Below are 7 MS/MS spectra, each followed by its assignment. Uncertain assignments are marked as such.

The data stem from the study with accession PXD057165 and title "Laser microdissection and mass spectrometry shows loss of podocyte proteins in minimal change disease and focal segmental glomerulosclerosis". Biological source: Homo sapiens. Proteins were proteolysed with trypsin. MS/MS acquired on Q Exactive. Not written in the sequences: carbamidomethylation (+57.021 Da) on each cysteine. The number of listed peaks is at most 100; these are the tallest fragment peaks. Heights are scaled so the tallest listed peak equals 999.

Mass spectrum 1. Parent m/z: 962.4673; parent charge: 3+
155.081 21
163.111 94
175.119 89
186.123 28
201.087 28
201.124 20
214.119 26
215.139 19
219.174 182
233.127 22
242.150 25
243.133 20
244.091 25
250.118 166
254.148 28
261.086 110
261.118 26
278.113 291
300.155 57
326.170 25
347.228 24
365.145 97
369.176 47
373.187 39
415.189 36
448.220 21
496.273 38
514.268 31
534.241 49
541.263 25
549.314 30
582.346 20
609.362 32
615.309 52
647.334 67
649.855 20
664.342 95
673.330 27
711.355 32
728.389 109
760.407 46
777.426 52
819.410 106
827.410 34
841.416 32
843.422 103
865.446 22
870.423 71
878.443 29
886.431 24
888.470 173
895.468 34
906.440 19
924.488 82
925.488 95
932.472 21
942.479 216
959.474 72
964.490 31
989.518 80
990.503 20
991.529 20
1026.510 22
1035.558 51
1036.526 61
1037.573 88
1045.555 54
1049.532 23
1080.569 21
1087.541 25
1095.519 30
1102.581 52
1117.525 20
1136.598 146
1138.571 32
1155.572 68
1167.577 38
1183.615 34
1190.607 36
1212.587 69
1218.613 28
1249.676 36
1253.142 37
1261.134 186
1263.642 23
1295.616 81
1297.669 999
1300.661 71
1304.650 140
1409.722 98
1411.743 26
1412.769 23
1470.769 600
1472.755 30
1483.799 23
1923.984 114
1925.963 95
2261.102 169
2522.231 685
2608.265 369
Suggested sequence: NYSPYYNTIDDLKDQIVDLTVGN[-17.0265]NK
Confidence in the match: 35%
Could also be: NYSPYYNTIDDLKDQIVDLTVGNN[-17.0265]K 35%
The fragments leave the site open.
Fragment matches (first sequence): [(250.118, "a(2)"), (261.086, "b(2)-NH3"), (278.113, "b(2)"), (365.145, "b(3)"), (415.189, "y(4)"), (514.268, "y(5)"), (615.309, "y(6)"), (711.355, "y(7)-NH3"), (728.389, "y(7)"), (819.410, "y(15)-NH3²⁺"), (843.422, "y(8)"), (924.488, "y(9)-H2O"), (925.488, "y(9)-H2O M+1"), (942.479, "y(9)"), (1037.573, "y(10)-H2O"), (1049.532, "y(19)²⁺"), (1183.615, "y(11)"), (1212.587, "y(21)²⁺"), (1261.134, "y(22)²⁺"), (1295.616, "y(23)-H2O²⁺"), (1304.650, "y(23)²⁺"), (1409.722, "y(13)-NH3"), (2261.102, "y(20)"), (2608.265, "y(23)")]

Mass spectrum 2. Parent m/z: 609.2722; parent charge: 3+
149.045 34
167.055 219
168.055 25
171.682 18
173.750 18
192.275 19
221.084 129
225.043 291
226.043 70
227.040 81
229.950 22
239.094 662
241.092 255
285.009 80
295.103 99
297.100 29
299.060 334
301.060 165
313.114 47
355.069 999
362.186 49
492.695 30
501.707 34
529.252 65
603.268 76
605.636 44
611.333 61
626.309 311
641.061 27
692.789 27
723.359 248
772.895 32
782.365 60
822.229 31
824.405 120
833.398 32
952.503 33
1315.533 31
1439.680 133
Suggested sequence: unknown

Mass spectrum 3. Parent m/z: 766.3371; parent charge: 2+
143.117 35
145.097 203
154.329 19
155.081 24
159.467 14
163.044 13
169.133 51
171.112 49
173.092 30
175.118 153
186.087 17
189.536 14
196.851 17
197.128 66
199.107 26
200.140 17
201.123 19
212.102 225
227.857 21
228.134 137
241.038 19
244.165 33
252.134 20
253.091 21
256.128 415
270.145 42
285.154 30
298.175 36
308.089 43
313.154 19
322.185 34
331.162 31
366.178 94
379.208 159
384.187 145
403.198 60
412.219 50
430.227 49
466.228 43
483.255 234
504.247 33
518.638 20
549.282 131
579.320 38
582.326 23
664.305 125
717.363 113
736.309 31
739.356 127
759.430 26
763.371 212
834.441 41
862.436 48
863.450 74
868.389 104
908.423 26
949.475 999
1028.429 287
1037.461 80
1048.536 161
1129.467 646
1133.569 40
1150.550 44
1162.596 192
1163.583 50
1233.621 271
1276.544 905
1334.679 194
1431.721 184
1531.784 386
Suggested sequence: [+26.0157]-TQFTCECSIGFR
Confidence in the match: 80%
Could also be: -
Fragment matches: [(175.118, "y(1)"), (228.134, "a(2)"), (256.128, "b(2)"), (322.185, "y(2)"), (379.208, "y(3)"), (403.198, "b(3)"), (504.247, "b(4)"), (579.320, "y(5)"), (739.356, "y(6)"), (868.389, "y(7)"), (1028.429, "y(8)"), (1129.467, "y(9)"), (1276.544, "y(10)")]

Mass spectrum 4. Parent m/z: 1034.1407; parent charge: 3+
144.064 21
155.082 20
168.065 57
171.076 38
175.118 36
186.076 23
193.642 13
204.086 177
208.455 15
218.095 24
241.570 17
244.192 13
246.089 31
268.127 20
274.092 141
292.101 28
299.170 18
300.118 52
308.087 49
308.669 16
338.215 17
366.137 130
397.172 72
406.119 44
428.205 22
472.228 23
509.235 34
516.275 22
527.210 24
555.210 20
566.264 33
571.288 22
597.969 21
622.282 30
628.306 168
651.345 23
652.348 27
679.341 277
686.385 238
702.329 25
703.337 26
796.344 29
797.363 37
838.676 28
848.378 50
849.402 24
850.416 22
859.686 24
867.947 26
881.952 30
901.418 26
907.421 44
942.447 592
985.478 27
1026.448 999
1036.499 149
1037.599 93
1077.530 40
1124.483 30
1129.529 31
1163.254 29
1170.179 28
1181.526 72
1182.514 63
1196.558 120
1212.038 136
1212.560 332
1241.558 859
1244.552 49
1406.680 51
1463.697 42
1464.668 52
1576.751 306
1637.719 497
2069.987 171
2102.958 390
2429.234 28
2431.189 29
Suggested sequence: GLP[+15.9949]GP[+15.9949]PGAP[+15.9949]GPQGFQGPP[+15.9949]GEP[+15.9949]GEPGASGPM[+15.9949]GPR
Confidence in the match: 15%
Could also be: GLP[+15.9949]GPP[+15.9949]GAP[+15.9949]GPQGFQGP[+15.9949]PGEP[+15.9949]GEPGASGPM[+15.9949]GPR 15%
The fragments leave the site open.
Fragment matches (first sequence): [(175.118, "y(1)"), (268.127, "int(GP[+15.9949]P)"), (300.118, "int(P[+15.9949]GE)"), (397.172, "int(PP[+15.9949]GE)"), (509.235, "int(P[+15.9949]GP[+15.9949]PGA)"), (651.345, "a(8)"), (679.341, "b(8)"), (849.402, "b(10)"), (942.447, "y(10)"), (1241.558, "y(13)"), (1406.680, "b(15)"), (1463.697, "b(16)"), (1637.719, "y(17)")]

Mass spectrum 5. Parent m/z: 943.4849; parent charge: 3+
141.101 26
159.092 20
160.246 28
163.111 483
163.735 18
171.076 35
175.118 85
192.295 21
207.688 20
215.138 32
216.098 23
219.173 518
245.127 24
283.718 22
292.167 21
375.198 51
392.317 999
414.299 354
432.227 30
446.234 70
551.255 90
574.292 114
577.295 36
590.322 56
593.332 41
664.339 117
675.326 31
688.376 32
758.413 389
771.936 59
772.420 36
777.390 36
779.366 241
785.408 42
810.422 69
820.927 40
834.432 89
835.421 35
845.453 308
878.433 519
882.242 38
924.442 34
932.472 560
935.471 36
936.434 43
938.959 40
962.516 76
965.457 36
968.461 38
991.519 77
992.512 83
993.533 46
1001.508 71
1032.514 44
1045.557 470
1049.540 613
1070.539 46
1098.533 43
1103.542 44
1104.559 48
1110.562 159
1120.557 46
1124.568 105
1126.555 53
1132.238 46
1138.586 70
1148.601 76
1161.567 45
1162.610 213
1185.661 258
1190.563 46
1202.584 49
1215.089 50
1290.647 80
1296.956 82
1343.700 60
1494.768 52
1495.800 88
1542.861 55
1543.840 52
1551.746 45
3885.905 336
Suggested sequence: K[+14.0157]IQASTMAFK[+14.0157]QM[+15.9949]EQISQFLQAAER
Confidence in the match: 25%
Could also be: K[+14.0157]IQASTMAFKQM[+15.9949]E[+14.0157]QISQFLQAAER 10%
The fragments leave the site open.
Fragment matches (first sequence): [(175.118, "y(1)"), (375.198, "y(3)"), (446.234, "y(4)"), (574.292, "y(5)"), (834.432, "y(7)"), (845.453, "b(8)"), (962.516, "y(8)"), (992.512, "b(9)"), (1032.514, "y(9)-NH3"), (1049.540, "y(9)"), (1162.610, "y(10)")]

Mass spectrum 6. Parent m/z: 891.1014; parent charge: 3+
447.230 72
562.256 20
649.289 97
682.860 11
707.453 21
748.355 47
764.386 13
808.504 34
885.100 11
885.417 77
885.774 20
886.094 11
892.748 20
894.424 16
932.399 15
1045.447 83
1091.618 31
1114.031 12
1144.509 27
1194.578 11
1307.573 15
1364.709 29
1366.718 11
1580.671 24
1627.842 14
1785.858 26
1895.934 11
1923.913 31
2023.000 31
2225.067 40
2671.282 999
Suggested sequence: LRIPQVTPADSGEYVCHVSN[+0.9840]GAGSR
Confidence in the match: 90%
Could also be: -
Modified residues: deamidation on N20 | Molecular formula: C112H179N35O39S | Monoisotopic mass: 2670.2820 Da | Backbone bonds with an ion: 11 of 24
Fragment matches: [(447.230, "y(5)"), (562.256, "y(6)"), (649.289, "y(7)"), (682.860, "b(13)²⁺"), (707.453, "b(6)"), (748.355, "y(8)"), (764.386, "b(14)²⁺"), (808.504, "b(7)"), (885.100, "precursor-H2O³⁺"), (885.417, "y(9)"), (932.399, "y(18)²⁺"), (1045.447, "y(10)"), (1091.618, "b(10)"), (1144.509, "y(11)"), (1307.573, "y(12)"), (1364.709, "b(13)"), (1580.671, "y(15)"), (1895.934, "a(17)"), (1923.913, "b(17)"), (2023.000, "b(18)"), (2225.067, "b(20)"), (2671.282, "precursor")]

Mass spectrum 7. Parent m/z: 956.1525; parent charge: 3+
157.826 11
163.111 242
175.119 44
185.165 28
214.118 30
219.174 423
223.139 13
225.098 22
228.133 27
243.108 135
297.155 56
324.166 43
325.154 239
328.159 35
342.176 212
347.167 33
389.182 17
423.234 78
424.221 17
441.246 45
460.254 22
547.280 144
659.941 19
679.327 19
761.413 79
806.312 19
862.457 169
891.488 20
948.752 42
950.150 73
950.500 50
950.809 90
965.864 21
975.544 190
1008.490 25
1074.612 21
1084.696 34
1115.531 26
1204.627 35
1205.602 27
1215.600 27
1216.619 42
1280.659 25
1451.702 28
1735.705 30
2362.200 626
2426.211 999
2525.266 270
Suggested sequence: QNVVPTVLALGSDVDM[+15.9949]DVLTTLSLGDR, carrying a sodium ion in place of a proton (+21.982 Da) at an undetermined site
Confidence in the match: 90%
Could also be: -
Fragment matches: [(175.119, "y(1)"), (214.118, "int(NV)"), (225.098, "b(2)-H2O"), (243.108, "b(2)"), (324.166, "b(3)-H2O"), (325.154, "b(3)-NH3"), (342.176, "b(3)"), (347.167, "y(3)"), (423.234, "b(4)-H2O"), (424.221, "b(4)-NH3"), (441.246, "b(4)"), (460.254, "y(4)"), (547.280, "y(5)"), (761.413, "y(7)"), (862.457, "y(8)"), (950.150, "precursor-H2O³⁺"), (975.544, "y(9)"), (1074.612, "y(10)"), (1451.702, "y(13)"), (2362.200, "y(23)-CH4SO"), (2426.211, "y(23)"), (2525.266, "y(24)")]